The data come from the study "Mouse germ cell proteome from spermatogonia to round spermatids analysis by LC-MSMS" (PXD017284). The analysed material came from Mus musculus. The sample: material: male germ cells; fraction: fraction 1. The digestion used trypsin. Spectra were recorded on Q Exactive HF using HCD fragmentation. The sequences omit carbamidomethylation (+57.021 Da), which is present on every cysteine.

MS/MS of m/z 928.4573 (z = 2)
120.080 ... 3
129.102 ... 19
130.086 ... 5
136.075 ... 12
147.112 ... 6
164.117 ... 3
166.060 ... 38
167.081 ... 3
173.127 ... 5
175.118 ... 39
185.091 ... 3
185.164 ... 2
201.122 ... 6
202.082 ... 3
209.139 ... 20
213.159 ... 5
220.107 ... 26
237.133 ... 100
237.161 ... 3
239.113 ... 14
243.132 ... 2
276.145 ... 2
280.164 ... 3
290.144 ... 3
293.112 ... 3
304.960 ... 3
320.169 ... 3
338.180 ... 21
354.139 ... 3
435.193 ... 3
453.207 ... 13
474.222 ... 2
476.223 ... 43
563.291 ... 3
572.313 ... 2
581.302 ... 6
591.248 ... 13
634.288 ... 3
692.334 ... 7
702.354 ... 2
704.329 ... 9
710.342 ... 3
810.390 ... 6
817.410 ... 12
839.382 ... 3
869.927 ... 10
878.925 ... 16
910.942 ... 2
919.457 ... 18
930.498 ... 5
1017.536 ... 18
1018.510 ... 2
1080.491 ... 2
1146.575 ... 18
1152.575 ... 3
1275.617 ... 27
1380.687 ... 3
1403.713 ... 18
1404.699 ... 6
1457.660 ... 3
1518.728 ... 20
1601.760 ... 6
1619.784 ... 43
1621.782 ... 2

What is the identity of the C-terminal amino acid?
Arginine [R].

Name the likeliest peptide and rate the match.
VHTDKEESLLLDWDR
Confidence in the match: very high

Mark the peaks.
{"SL-28 internal": 173.127, "y(1)": 175.118, "SL internal": 201.122, "a(2)": 209.139, "b(2)": 237.133, "HT internal": 239.113, "y(2)": 290.144, "b(3)-18": 320.169, "b(3)": 338.180, "HTD internal": 354.139, "b(4)-18": 435.193, "b(4)": 453.207, "y(3)": 476.223, "b(5)-18": 563.291, "b(5)": 581.302, "y(4)": 591.248, "b(6)-18": 692.334, "y(11)^2": 702.354, "y(5)": 704.329, "b(6)": 710.342, "y(13)^2": 810.390, "y(6)": 817.410, "b(7)": 839.382, "y(14)-18^2": 869.927, "y(14)^2": 878.925, "p-18^2": 919.457, "y(7)": 930.498, "y(8)": 1017.536, "y(9)": 1146.575, "b(10)": 1152.575, "y(10)": 1275.617, "b(12)": 1380.687, "y(11)": 1403.713, "y(12)": 1518.728, "y(13)-18": 1601.760, "y(13)": 1619.784}

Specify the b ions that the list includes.
b2, b3, b4, b5, b6, b7, b10 and b12.